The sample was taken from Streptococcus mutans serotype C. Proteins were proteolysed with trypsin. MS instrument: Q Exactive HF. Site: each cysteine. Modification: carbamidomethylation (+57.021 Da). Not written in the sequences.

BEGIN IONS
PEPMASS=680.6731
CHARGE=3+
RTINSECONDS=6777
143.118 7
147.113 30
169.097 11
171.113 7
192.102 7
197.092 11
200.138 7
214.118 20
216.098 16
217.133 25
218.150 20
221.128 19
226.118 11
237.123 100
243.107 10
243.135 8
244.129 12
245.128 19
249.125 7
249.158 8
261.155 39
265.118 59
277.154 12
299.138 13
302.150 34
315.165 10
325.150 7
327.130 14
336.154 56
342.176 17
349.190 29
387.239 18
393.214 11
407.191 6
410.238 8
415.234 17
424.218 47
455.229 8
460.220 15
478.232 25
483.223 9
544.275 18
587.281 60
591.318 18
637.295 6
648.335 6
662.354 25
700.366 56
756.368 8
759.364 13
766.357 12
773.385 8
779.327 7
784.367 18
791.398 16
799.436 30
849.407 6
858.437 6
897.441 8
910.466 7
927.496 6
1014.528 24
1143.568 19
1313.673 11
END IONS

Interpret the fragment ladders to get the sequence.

A neutral mass of 2038.997 Da follows from the precursor at m/z 680.6731 with charge 3+.

y ladder (C-terminus first), start = water + proton (19.018):
y1 147.113: +128.095 = K
y2 261.155: +114.042 = N
y3 424.218: +163.063 = Y
y4 587.281: +163.063 = Y
y5 700.366: +113.085 = L/I
y6 799.436: +99.070 = V
y7 927.496: +128.060 = Q
y8 1014.528: +87.032 = S
y9 1143.568: +129.040 = E
y11 1313.673: +170.105 = possibly A + V, or G + L/I
How far from the last y ion to MH+? 726.33 = a stretch of undetermined residues

Starting from a proton (1.007), the b series reads from the N-terminus:
b2 265.118: +264.111 = possibly T + Y
b3 336.154: +71.036 = A
b4 483.223: +147.069 = F
b? 784.367: +301.144 = a stretch of undetermined residues
b? 897.441: +113.074 = L/I

The complement of y 1313.673 lies 244.12 from b 483.223: possibly F + P, or L/I + M
The complement of y 1313.673 lies 57.03 from b 784.367: G

What the steps support is [gap 264.111]AF[gap 244.12]GLESQVLYYNK; they leave the rest open. Each L may be isoleucine.

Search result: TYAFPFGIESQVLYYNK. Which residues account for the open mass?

TY weighs 264.111, for the gap of 264.111.
PF weighs 244.121, for the gap of 244.12.
The peptide's calculated mass is 2039.004 Da.

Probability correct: 99%
Marked peaks: {"internal GI-CO": 143.12, "y1+": 147.11, "internal GI": 171.11, "internal SQ": 216.10, "internal FP-CO": 217.13, "a2+": 237.12, "internal IE": 243.14, "y2-NH3+": 244.13, "internal FP": 245.13, "internal LY-CO": 249.16, "y2+": 261.16, "b2+": 265.12, "internal LY": 277.15, "internal PFG": 302.15, "internal SQV": 315.17, "b3+": 336.15, "y5-NH3++": 342.18, "y3-NH3+": 407.19, "internal PFGI": 415.23, "y3+": 424.22, "a4+": 455.23, "b4+": 483.22, "internal PFGIE": 544.28, "y4+": 587.28, "y11-H2O++": 648.34, "y5+": 700.37, "a7+": 756.37, "b7-H2O+": 766.36, "b7+": 784.37, "y6+": 799.44, "b8+": 897.44, "y7-NH3+": 910.47, "y7+": 927.50, "y8+": 1014.53, "y9+": 1143.57, "y11+": 1313.67}